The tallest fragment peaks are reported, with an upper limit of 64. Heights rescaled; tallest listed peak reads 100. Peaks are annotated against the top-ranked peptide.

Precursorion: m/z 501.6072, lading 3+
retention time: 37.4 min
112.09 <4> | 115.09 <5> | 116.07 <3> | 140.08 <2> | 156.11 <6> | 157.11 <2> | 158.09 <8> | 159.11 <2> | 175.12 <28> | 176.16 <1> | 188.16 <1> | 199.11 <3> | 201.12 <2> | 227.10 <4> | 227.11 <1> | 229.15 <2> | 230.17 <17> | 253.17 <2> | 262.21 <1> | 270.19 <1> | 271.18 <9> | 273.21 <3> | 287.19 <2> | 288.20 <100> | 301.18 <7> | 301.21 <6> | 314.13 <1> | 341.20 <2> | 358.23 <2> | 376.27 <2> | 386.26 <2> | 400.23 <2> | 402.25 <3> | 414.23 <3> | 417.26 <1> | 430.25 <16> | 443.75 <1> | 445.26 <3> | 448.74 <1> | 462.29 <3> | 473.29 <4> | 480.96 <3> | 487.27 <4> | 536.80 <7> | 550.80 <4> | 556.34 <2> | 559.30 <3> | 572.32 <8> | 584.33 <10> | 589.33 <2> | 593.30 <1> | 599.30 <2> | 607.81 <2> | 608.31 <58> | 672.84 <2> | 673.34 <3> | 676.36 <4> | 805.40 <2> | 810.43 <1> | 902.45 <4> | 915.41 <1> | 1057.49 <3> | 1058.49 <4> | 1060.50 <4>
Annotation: y1+ = 175.12 | y2+ = 288.20 | y5+ = 589.33 | y6+ = 676.36 | y7+ = 805.40 | y8+ = 902.45 | b1+ = 301.21 | b2+ = 358.23 | b3+ = 445.26 | b4++ = 301.18 | b6++ = 414.23 | b9++ = 550.80 | b10++ = 608.31 | y1-H2O+ = 157.11 | y1-NH3+ = 158.09 | y2-H2O+ = 270.19 | y2-NH3+ = 271.18 | b4-NH3+ = 584.33 | b5-NH3++ = 341.20 | b6-NH3+ = 810.43 | b7-H2O++ = 448.74 | b10-H2O++ = 599.30 | a1+ = 273.21 | a3+ = 417.26 | int. PE-CO = 199.11 | int. PE = 227.10 | int. PES = 314.13 | imm R-NH3 = 112.09 | whole tag = 230.17
Best match: [TMT6plex]-AGSRPESSVDLR (99%)
PTMs: a TMT 6/10/11-plex tag on the N-terminus; Formula: C59[13C]4H108N19[15N]O22; Precursor mass error: -3.6 ppm; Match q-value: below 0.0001; Source protein: ArhGAP9 (Arhgap9, Q1HDU4)

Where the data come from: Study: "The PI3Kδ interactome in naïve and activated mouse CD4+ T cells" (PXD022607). The sample is from Mus musculus. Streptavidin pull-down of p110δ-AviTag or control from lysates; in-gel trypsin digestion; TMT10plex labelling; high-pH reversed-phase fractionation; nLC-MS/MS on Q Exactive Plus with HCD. The sample: material: CD4+ T cell blasts; extract: streptavidin affinity purification; mixed: p110δ-AviTag vs control pull-down, unstimulated vs TCR-stimulated. enzyme=trypsin. Fragment spectra were generated by HCD and measured on Q Exactive Plus.